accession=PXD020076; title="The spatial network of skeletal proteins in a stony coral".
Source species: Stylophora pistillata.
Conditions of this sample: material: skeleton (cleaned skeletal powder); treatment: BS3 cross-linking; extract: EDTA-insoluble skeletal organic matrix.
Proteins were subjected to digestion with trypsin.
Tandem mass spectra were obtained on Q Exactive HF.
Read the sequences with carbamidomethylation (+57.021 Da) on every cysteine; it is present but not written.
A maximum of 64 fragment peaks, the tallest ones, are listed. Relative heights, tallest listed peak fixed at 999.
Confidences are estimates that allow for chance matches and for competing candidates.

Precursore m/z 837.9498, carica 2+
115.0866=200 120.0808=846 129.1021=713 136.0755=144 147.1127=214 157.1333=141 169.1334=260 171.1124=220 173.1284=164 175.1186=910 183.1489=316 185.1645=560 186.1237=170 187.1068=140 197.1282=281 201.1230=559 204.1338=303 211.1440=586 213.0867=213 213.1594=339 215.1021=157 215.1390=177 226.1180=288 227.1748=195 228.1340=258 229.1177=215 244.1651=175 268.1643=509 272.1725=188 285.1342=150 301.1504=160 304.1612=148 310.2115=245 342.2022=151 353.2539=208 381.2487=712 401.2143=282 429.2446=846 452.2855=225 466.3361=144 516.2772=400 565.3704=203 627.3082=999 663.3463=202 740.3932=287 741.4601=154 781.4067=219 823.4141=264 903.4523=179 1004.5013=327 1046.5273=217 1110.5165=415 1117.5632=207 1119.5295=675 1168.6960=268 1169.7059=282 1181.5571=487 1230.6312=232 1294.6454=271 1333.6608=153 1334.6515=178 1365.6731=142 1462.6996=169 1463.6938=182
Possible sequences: {"LPVALASM[Oxidation]NVFSPQGK": "99%"}
Modifications: oxidation on M8
Formula: C75H123N19O22S
Theoretical neutral mass: 1673.8811 Da
Precursor mass error: +2.4 ppm
Cleavages seen: 11 of 15
Measured neutral mass: 1673.885 Da
Explained peaks: y1 at 147.1127, y2 at 204.1338, y4 at 429.2446, y5 at 516.2772, y6 at 663.3463, y10 at 1110.5165, y11 at 1181.5571, y12 at 1294.6454, y13 at 1365.6731, y15²⁺ at 781.4067, b2 at 211.1440, b3 at 310.2115, b4 at 381.2487, b6 at 565.3704, y1-H2O at 129.1021, y2-H2O at 186.1237, y2-NH3 at 187.1068, y10-CH4SO at 1046.5273, y11-CH4SO at 1117.5632, a2 at 183.1489, a4 at 353.2539, int(PVA) at 268.1643, int(PVALA) at 452.2855, Imm-F at 120.0808